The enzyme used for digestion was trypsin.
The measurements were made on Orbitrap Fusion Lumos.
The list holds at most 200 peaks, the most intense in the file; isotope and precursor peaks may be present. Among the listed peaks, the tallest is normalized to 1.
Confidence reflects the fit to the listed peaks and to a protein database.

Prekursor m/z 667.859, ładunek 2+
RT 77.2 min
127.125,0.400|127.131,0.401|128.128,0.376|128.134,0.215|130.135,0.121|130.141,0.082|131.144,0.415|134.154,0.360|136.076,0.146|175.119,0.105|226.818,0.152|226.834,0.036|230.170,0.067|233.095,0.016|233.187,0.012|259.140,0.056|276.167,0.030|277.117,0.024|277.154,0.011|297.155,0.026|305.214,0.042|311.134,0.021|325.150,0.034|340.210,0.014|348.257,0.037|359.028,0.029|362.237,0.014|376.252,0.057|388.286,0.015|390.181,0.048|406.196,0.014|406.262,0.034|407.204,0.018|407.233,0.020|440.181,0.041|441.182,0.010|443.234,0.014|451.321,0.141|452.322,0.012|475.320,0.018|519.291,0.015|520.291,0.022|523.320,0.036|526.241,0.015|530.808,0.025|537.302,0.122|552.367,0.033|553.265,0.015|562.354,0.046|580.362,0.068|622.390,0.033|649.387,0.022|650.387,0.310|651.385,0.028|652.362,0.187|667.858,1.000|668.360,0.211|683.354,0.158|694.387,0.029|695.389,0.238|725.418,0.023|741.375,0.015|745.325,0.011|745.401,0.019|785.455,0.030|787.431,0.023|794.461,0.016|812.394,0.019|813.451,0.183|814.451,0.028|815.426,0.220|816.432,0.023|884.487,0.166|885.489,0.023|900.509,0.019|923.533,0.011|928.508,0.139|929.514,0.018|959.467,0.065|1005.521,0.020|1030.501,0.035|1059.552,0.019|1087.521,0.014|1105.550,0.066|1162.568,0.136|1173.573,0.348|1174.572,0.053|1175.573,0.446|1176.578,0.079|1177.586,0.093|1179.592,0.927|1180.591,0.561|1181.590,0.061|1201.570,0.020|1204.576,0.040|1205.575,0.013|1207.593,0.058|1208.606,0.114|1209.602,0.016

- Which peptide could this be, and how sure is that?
  1. (tmtpro)-AFEYLMTR - 0.99

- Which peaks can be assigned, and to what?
  127.125 [reporter], 127.131 [reporter], 128.128 [reporter], 128.134 [reporter], 130.135 [reporter], 130.141 [reporter], 131.144 [reporter], 134.154 [reporter], 136.076 [Y immonium], 175.119 [y1], 259.140 [y2-NH3], 276.167 [y2], 305.214 [tag ion], 348.257 [a1], 376.252 [b1], 390.181 [y3-NH3], 406.196 [int. EYL], 407.204 [y3], 440.181 [int. FEY], 441.182 [int. FEY isotope], 520.291 [y4], 523.320 [b2], 553.265 [int. FEYL], 652.362 [b3], 667.858 [p++], 668.360 [p++ isotope], 683.354 [y5], 787.431 [a4], 812.394 [y6], 815.426 [b4], 816.432 [b4 isotope], 900.509 [a5], 928.508 [b5], 929.514 [b5 isotope], 959.467 [y7], 1059.552 [b6]

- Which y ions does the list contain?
  y1, y2, y3, y4, y5, y6 and y7.

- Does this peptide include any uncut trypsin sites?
  No missed sites.

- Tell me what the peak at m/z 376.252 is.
  The ion at m/z 376.252 is b1, corresponding to the first residue (A), charge 1+.